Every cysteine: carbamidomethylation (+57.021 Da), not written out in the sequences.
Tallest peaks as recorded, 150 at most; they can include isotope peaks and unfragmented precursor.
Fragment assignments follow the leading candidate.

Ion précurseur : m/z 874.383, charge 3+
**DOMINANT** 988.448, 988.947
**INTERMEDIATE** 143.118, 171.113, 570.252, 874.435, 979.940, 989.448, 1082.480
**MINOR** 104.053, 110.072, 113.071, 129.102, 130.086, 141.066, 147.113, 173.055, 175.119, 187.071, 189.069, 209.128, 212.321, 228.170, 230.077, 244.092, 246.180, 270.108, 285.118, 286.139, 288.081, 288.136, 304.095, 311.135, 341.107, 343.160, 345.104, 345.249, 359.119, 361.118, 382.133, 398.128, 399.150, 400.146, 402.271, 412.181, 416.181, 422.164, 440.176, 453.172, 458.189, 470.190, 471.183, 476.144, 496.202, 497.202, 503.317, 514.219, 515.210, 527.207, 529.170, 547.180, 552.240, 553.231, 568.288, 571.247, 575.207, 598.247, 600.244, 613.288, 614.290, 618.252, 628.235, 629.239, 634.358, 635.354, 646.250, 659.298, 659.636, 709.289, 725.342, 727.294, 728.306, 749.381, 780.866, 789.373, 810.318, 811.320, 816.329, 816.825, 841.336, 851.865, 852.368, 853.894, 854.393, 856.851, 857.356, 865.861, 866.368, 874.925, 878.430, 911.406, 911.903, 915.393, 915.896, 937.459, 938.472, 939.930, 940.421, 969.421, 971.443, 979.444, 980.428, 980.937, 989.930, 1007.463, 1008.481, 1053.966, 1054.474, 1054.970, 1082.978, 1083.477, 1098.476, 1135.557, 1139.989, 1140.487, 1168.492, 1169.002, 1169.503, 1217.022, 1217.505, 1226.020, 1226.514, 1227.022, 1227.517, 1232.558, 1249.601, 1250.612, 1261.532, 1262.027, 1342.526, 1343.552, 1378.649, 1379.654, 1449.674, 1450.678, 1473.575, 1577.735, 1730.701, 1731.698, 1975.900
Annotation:
ion	m/z
y1	147.113
y2	246.180
y3	345.249
y4	402.271
y5	503.317
y6	634.358
y7	749.381
y8	878.430
y9	1007.463
y10	1135.557
y10²⁺	568.288
y11	1249.601
y12	1378.649
y13	1449.674
y13²⁺	725.342
y14	1577.735
y14²⁺	789.373
y15²⁺	853.894
y16²⁺	911.406
y17²⁺	939.930
y18	1975.900
y18²⁺	988.448
y19²⁺	1053.966
y20²⁺	1082.480
y21²⁺	1139.989
y22²⁺	1168.492
y23²⁺	1226.020
y24²⁺	1261.532
b2	171.113
b3	286.139
b4	343.160
b5	458.189
b6	515.210
b7	646.250
y1-H2O	129.102
y1-NH3	130.086
y2-H2O	228.170
y11-NH3	1232.558
y14-NH3²⁺	780.866
y18-H2O²⁺	979.444
y18-NH3²⁺	979.940
y23-H2O²⁺	1217.022
y23-NH3²⁺	1217.505
b5-H2O	440.176
b7-H2O	628.235
a2	143.118
a7	618.252
internal N[+0.9840]G	173.055
internal AN[+0.9840]	187.071
internal GM	189.069
internal GDG	230.077
internal EN	244.092
internal PGD	270.108
internal N[+0.9840]GD	288.081
internal DGM	304.095
internal N[+0.9840]GDG	345.104
internal AN[+0.9840]GD	359.119
internal GDGM	361.118
internal PGDE	399.150
internal PGDEQ	527.207
internal PGDEQA	598.247
imm(M)	104.053
b7-H2O 13C	629.239
y15²⁺ 13C	854.393
y16²⁺ 13C	911.903
y18²⁺ 13C	988.947
y18²⁺ 13C2	989.448
y19²⁺ 13C	1054.474
y19²⁺ 13C2	1054.970
y20²⁺ 13C	1082.978
y20²⁺ 13C2	1083.477
y21²⁺ 13C	1140.487
y22²⁺ 13C	1169.002
y22²⁺ 13C2	1169.503
y23²⁺ 13C	1226.514
y23²⁺ 13C2	1227.022
y23²⁺ 13C3	1227.517
y11 13C	1250.612
y24²⁺ 13C	1262.027
y12 13C	1379.654
y13 13C	1450.678
Best match: VAN[+0.9840]GDGMPGDEQAENKEEDMTGVVK
Certainty: 0.99
Modified residues: deamidation on N3
Bond coverage: 24 of 24
Protein: Solute carrier family 12 member 1 (Slc12a1, P55014)
Location: 148-172
Precursor neutral mass: 2620.127 Da

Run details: Taxonomy: Mus musculus. Experimental condition: genotype: wild type; material: kidney; extract: integral membrane fraction (carbonate-extracted); time: adult. Cleaved with trypsin.